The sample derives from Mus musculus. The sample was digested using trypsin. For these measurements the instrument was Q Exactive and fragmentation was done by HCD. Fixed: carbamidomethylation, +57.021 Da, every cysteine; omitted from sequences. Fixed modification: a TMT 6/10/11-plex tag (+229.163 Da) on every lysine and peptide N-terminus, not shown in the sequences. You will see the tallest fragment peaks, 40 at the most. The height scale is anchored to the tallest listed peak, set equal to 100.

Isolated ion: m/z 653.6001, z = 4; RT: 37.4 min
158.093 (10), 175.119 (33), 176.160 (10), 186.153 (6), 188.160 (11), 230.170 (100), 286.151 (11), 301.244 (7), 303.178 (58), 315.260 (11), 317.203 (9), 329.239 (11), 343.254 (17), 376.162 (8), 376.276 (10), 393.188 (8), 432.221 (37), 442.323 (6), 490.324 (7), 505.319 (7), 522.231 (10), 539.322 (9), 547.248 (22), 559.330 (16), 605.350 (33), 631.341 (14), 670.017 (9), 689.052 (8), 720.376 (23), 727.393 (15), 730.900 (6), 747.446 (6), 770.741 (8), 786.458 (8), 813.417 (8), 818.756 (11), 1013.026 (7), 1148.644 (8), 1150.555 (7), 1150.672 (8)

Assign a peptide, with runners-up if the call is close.
LFDDKLQNCKDDEQR
Probability: 0.99
Could also be: n/a

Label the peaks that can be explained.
[(230.17, "tag ion"), (303.18, "y2"), (432.22, "y3"), (605.35, "b3"), (175.12, "y1"), (720.38, "b4"), (547.25, "y4"), (343.25, "b1"), (727.39, "b12+++"), (631.34, "y11+++"), (315.26, "a1"), (286.15, "y2-NH3"), (158.09, "y1-NH3"), (539.32, "b5++"), (689.05, "b11+++"), (490.32, "b2")]

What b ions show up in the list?
b1, b2, b3, b4, b5, b11 and b12.